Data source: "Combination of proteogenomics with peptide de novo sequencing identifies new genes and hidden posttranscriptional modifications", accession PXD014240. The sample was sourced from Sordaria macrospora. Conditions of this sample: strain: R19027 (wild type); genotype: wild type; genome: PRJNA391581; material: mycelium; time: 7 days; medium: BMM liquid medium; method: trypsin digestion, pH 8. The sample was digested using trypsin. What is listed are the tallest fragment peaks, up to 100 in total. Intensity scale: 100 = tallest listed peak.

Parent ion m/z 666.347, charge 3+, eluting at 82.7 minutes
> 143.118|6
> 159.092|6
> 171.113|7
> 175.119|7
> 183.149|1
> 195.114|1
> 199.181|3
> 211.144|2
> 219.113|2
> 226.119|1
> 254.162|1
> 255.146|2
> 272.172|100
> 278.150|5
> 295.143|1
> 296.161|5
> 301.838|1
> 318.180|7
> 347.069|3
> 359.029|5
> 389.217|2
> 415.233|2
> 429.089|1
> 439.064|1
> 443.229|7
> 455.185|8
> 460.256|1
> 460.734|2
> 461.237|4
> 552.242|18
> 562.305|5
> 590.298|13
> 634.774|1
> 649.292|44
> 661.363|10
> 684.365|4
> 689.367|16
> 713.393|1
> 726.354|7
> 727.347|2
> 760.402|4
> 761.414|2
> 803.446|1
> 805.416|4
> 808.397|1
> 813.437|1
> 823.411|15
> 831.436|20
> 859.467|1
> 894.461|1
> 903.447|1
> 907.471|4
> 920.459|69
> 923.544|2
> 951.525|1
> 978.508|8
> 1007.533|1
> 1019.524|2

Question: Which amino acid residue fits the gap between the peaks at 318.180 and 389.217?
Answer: With a residue mass of 71.037, alanine (A) matches the gap of 71.037.

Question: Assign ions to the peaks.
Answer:
* 143.12 = a2
* 171.11 = b2
* 175.12 = y1
* 195.11 = internal-PP
* 219.11 = internal-AF
* 226.12 = internal-PQ
* 254.16 = y2-H2O
* 255.15 = y2-NH3
* 272.17 = y2
* 278.15 = internal-PPT-H2O
* 295.14 = internal-FF
* 296.16 = internal-PPT
* 318.18 = b3
* 389.22 = b4
* 443.23 = internal-PPTF
* 455.19 = internal-PQND
* 460.73 = y8++
* 552.24 = internal-PPQND
* 590.30 = internal-PPTFF
* 649.29 = internal-PPPQND
* 684.37 = b7
* 689.37 = internal-PPTFFV
* 726.35 = y6
* 803.45 = a8
* 813.44 = b8-H2O
* 823.41 = y7
* 831.44 = b8
* 920.46 = y8
* 978.51 = b9
* 1019.52 = y9

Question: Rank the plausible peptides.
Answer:
1. VAFAPPTFFVPPPQNDPR: 0.99